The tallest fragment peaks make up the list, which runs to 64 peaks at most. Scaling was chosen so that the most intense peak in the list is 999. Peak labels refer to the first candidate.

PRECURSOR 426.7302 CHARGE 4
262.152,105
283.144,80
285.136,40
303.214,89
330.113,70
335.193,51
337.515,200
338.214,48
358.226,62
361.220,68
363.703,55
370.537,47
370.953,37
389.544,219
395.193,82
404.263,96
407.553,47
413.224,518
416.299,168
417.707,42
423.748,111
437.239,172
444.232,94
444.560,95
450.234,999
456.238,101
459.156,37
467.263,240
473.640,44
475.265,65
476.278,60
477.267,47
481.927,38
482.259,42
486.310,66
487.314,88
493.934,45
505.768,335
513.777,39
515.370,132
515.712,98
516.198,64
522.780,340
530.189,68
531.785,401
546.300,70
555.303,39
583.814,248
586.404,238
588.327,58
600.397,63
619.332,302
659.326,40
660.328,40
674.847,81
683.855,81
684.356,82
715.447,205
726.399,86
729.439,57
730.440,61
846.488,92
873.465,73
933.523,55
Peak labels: y2 (303.214), y5++ (335.193), y8+++ (337.515), y6++ (363.703), y9+++ (370.537), y10+++ (389.544), y3 (404.263), y11+++ (413.224), y7++ (437.239), y12+++ (456.238), y13+++ (493.934), y8++ (505.768), y9-H2O++ (546.300), y9++ (555.303), y10++ (583.814), y11++ (619.332), y12-H2O++ (674.847), y12++ (683.855), y12++ isotope (684.356), y6 (726.399), y7 (873.465)
Peptide call: [Gln->pyro-Glu]-QLLEAGVHFGHQTKR
Certainty: 0.99
Modifications: cyclisation to pyroglutamate on the N-terminus
Molecular formula: C76H118N24O21
Calculated monoisotopic mass: 1702.8903 Da
Precursor mass error: +0.8 ppm
Intensity explained: 38%
Organism: Myxococcus xanthus
Measured neutral mass: 1702.892 Da
Order not fixed by the main ion series: Q1-L2, H11-Q12, K14-R15
Another precursor seems to contribute: TLESMEAVIKR, charge 3, m/z 426.24; its peaks: y3 (416.299), y4 (515.370), y5 (586.404), y6 (715.447), y7 (846.488), y8 (933.523)

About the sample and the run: Material from Myxococcus xanthus DK 1622 was analysed. Sample details: strain: DK1622 background; material: cells. Digested with trypsin. Spectra from Orbitrap Exploris 480, fragmentation method HCD.